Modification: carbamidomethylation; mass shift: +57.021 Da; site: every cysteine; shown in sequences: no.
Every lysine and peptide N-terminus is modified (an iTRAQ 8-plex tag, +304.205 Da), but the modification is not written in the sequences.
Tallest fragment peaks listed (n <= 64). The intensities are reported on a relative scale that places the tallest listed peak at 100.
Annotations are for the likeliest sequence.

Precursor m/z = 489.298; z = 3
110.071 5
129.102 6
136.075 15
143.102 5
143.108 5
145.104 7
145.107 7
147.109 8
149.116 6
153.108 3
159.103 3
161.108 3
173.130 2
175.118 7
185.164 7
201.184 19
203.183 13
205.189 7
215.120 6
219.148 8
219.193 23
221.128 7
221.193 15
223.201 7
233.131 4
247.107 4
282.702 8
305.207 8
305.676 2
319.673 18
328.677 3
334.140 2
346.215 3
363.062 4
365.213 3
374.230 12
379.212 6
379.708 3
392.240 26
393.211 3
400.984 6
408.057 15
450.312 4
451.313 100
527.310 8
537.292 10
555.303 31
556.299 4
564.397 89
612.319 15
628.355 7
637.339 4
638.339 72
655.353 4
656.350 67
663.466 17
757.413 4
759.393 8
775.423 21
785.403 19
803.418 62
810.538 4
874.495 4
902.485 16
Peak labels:
y1 +K: 451.31
y2 +L: 564.40
y2^2: 282.70
y3 +V: 663.47
y4 +F: 810.54
b1 +S: 392.24
b2 +Y: 555.30
b3 +T: 656.35
b4 +F: 803.42
b5 +V: 902.49
b2-18: 537.29
b3-18: 638.34
b4-18: 785.40
a2: 527.31
a3: 628.36
a4: 775.42
a5: 874.50
imm Y: 136.08
tag ion: 305.21
b2 M+1: 556.30
Call: SYTFVLK
Reliability: 99%
Other contenders: none found
PTMs: only the fixed ones
Formula: C56[13C]14H112N14[15N]2O17
Monoisotopic mass: 1464.8802 Da
Order taken from the database: none

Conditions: Source organism: Phaeodactylum tricornutum. Conditions of this sample: material: cells; fraction: fraction 2. The instrument used was LTQ Orbitrap Velos.